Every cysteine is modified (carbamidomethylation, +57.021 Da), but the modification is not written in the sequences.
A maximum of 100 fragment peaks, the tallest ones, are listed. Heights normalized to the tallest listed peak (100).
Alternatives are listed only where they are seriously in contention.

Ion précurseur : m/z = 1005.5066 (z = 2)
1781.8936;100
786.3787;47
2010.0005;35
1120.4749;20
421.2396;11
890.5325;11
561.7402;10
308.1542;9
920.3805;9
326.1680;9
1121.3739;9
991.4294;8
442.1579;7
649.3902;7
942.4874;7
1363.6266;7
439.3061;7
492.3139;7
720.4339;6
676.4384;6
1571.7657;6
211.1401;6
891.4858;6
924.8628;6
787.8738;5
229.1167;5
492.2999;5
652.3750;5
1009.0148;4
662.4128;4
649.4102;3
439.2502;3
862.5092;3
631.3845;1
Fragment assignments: 229.1167: b2 | 326.1680: b3 | 421.2396: b4-H2O | 439.2502: b4 | 492.3139: internal-PLPIA | 631.3845: b6-H2O | 649.3902: b6 | 720.4339: b7 | 786.3787: y16^2 | 890.5325: b9 | 920.3805: y9 | 991.4294: y10 | 1120.4749: y11 | 1571.7657: y16 | 1781.8936: y18 | 2010.0005: precursor
Call: EVPLPIAGIEAGMCGPDGVK
Certainty: strong, 90%
Chemical formula: C87H144N22O28S2; Theoretical neutral mass: 2008.9962 Da; Matched intensity: 73%; Bonds covered: 8 of 19; Measured neutral mass: 2008.999 Da

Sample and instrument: The proteins had been digested by trypsin. Instrument of acquisition: timsTOF Pro.